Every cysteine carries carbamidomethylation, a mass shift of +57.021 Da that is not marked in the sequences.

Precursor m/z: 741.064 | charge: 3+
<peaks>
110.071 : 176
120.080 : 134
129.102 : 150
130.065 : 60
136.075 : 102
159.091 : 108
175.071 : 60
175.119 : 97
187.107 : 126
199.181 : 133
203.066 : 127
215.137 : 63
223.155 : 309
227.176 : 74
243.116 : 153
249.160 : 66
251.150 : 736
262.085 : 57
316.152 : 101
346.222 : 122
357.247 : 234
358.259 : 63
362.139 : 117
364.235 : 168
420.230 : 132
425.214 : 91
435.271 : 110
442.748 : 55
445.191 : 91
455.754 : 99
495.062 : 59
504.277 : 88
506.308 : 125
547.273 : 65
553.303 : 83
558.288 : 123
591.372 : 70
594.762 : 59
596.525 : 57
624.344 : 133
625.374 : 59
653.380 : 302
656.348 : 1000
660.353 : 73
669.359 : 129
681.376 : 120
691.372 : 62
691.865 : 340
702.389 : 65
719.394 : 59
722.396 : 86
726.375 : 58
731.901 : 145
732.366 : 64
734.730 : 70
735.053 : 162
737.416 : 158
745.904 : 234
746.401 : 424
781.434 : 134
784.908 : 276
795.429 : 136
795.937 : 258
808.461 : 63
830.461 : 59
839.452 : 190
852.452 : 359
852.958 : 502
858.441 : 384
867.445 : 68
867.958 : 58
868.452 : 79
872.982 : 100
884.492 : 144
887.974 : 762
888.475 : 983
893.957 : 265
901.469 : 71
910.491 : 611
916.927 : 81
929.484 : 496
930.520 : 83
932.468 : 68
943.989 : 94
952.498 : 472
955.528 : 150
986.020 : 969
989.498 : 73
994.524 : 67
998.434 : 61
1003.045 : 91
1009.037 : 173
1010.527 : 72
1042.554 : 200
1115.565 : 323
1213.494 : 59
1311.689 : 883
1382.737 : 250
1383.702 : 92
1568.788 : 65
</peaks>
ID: HLIAAFWAPVCAFLAKSYR 0.99
Molecular formula: C107H157N27O23S; Calculated mass: 2220.1666 Da; Intensity explained: 55%
Ion assignments:
| m/z | ion |
|---|---|
| 175.119 | y(1) |
| 425.214 | y(3) |
| 553.303 | y(4) |
| 624.344 | y(5) |
| 737.416 | y(6) |
| 884.492 | y(7) |
| 442.748 | y(7)++ |
| 955.528 | y(8) |
| 1115.565 | y(9) |
| 558.288 | y(9)++ |
| 1311.689 | y(11) |
| 656.348 | y(11)++ |
| 1382.737 | y(12) |
| 691.865 | y(12)++ |
| 1568.788 | y(13) |
| 784.908 | y(13)++ |
| 858.441 | y(14)++ |
| 893.957 | y(15)++ |
| 929.484 | y(16)++ |
| 986.020 | y(17)++ |
| 1042.554 | y(18)++ |
| 251.150 | b(2) |
| 364.235 | b(3) |
| 435.271 | b(4) |
| 506.308 | b(5) |
| 653.380 | b(6) |
| 839.452 | b(7) |
| 420.230 | b(7)++ |
| 910.491 | b(8) |
| 455.754 | b(8)++ |
| 504.277 | b(9)++ |
| 346.222 | b(3)-H2O |
| 223.155 | a(2) |
| 735.053 | precursor-H2O+++ |
| 199.181 | internal-LI-CO |
| 227.176 | internal-LI |
| 110.071 | immonium H |
| 120.080 | immonium F |
| 136.075 | immonium Y |
| 159.091 | immonium W |

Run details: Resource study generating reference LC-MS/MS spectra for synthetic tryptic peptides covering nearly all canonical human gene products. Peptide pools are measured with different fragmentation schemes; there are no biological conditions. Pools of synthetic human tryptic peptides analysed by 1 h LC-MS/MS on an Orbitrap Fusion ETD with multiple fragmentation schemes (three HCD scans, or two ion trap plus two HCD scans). Recorded for this sample: run type: standard. Frag. method: HCD. These are synthetic peptides, not a digest.